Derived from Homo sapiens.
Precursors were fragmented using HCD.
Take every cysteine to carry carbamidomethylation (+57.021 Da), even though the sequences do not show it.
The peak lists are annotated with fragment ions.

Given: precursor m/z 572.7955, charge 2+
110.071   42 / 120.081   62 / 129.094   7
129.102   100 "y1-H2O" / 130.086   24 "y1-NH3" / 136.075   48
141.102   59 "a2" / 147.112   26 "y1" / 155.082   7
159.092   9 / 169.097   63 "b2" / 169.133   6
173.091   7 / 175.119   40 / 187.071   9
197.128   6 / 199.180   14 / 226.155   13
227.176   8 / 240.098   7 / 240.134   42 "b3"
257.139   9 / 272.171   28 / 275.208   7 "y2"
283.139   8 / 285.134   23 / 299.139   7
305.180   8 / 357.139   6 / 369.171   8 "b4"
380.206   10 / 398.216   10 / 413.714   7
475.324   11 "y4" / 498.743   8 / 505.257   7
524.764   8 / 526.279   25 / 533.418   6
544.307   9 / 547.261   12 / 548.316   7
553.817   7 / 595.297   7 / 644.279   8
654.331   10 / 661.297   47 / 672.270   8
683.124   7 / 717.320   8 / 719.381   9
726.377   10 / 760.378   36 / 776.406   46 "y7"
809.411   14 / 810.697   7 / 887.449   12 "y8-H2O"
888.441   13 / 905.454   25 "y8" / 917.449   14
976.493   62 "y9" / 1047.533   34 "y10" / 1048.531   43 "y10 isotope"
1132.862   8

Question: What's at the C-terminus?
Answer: K, that is, lysine.

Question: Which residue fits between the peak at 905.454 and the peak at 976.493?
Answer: The difference is 71.039, which corresponds to alanine (A), residue mass 71.037.

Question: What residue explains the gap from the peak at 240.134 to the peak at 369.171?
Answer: The difference is 129.037, which corresponds to glutamate (E), residue mass 129.043.

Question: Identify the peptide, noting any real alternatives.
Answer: PAAEGEDSLKK
ID confidence: almost certain, 99%